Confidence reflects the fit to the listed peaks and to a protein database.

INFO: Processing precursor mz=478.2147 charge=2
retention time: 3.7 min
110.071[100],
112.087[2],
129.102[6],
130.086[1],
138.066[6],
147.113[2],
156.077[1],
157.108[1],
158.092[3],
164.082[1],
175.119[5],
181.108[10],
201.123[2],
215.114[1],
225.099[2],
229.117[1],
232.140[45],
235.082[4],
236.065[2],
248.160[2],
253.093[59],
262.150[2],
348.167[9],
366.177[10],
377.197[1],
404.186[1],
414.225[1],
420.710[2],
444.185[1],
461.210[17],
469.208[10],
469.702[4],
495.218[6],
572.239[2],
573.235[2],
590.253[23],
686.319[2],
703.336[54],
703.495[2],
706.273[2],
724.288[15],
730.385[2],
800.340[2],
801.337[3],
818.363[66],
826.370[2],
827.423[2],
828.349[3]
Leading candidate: HDIEGGDGR (0.99)
Modifications: none
Calculated mass: 954.4155 Da
Precursor error: -0.7 ppm
Share of listed intensity explained: 89%
Bond coverage: 7 of 8
Residues whose order the peaks leave open: G6-D7
Annotation:
mz,ion
110.07,imm H
818.36,y8
253.09,b2
703.34,y7
232.14,y2
590.25,y6
461.21,y5
724.29,b7
366.18,b3
469.21,prec-H2O(2+)
348.17,b3-H2O
495.22,b4
175.12,y1
469.70,prec-NH3(2+)
235.08,b2-H2O
801.34,y8-NH3
158.09,y1-NH3
201.12,int DI-CO
706.27,b7-H2O
225.10,a2
572.24,y6-H2O
112.09,imm R-NH3
215.11,y2-NH3
444.19,y5-NH3
157.11,y1-H2O
404.19,y4
229.12,int DI

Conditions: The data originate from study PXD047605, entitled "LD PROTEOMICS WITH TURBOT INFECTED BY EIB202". Source species: Scophthalmus maximus. Sample details: material: liver lipid droplets; time: 48 hours post-injection; treatment: PBS injection (control). Protease: trypsin. Data were collected with HCD fragmentation on Q Exactive HF.